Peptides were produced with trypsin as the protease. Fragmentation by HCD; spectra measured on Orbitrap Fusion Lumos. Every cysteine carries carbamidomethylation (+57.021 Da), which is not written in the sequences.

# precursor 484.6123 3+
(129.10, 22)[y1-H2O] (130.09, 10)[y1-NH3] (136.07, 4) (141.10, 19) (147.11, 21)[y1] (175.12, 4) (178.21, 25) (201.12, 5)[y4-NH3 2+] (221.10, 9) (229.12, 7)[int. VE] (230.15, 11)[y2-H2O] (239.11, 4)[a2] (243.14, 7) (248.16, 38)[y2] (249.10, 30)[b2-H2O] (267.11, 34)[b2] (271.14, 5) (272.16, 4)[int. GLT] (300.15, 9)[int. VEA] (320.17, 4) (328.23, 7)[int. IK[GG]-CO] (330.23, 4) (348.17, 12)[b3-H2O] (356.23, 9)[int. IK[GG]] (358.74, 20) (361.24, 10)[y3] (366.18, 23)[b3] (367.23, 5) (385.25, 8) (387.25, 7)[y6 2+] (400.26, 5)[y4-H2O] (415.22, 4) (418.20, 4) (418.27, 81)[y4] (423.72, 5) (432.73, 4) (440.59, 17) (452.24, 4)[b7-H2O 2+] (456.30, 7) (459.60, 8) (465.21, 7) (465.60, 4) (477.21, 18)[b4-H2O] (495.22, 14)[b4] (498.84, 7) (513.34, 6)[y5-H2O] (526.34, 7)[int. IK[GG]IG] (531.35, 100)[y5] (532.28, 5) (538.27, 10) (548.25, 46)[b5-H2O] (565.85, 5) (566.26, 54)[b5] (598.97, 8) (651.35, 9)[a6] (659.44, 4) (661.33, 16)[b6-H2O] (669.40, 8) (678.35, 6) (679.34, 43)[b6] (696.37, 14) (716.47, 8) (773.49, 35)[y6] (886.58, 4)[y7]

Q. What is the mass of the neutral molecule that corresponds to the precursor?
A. First m/z − 1.00728, then × 3: 1450.815 Da.

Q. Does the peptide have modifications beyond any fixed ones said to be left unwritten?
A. Yes, a diglycine remnant of ubiquitin on K7.

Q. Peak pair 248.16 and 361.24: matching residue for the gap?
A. The interval measures 113.08 and matches leucine or isoleucine (L/I), residue mass 113.08.

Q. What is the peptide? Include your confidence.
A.
1) EHVEAIK[GG]IGLTK - firm, 99%

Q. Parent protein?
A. Outer kinetochore KNL1 complex subunit ZWINT (ZWINT, O95229), residues 105 to 116.